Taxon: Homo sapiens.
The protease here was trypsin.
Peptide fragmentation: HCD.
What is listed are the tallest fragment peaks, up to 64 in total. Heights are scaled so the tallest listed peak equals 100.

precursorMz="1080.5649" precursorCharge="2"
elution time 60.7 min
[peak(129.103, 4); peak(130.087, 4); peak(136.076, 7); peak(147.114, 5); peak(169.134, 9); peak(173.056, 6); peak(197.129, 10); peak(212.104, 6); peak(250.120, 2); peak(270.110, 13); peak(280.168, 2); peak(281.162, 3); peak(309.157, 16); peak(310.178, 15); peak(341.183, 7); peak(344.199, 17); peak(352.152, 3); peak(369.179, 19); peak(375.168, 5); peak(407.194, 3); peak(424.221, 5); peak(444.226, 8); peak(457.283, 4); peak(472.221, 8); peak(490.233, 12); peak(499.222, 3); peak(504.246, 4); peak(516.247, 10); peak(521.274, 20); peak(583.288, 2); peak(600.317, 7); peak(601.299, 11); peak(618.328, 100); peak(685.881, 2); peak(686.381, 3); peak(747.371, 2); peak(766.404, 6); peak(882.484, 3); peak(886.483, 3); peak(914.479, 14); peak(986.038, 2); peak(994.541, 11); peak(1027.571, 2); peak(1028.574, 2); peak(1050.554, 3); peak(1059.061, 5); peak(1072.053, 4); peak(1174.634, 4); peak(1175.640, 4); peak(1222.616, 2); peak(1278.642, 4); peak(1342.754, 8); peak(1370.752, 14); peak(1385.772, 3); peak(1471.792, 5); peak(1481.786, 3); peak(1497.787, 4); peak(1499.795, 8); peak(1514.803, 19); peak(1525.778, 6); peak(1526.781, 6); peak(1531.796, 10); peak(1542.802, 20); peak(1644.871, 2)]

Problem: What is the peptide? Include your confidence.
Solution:
- [Carbamyl]-EPVFIPRPGITYEPPNYK (99%)

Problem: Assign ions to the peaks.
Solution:
m/z 147.114: y1
m/z 310.178: y2
m/z 424.221: y3
m/z 521.274: y4
m/z 618.328: y5
m/z 747.371: y6
m/z 1278.642: y11
m/z 1531.796: y13
m/z 766.404: y13²⁺
m/z 1644.871: y14
m/z 994.541: y17²⁺
m/z 173.056: b1
m/z 270.110: b2
m/z 369.179: b3
m/z 516.247: b4
m/z 882.484: b7
m/z 1542.802: b13
m/z 129.103: y1-H2O
m/z 130.087: y1-NH3
m/z 407.194: y3-NH3
m/z 504.246: y4-NH3
m/z 601.299: y5-NH3
m/z 1525.778: b13-NH3
m/z 341.183: a3
m/z 1514.803: a13
m/z 1072.053: parent-NH3²⁺
m/z 169.134: internal PV-CO
m/z 197.129: internal PV
m/z 212.104: internal PN
m/z 309.157: internal PPN
m/z 344.199: internal PVF
m/z 375.168: internal PNY
m/z 457.283: internal PVFI
m/z 472.221: internal PPNY
m/z 136.076: imm Y
m/z 1526.781: b13-NH3 iso1

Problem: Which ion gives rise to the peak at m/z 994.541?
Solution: The identity of the m/z 994.541 peak is y17²⁺: the last 17 residues (PVFIPRPGITYEPPNYK), charge 2+.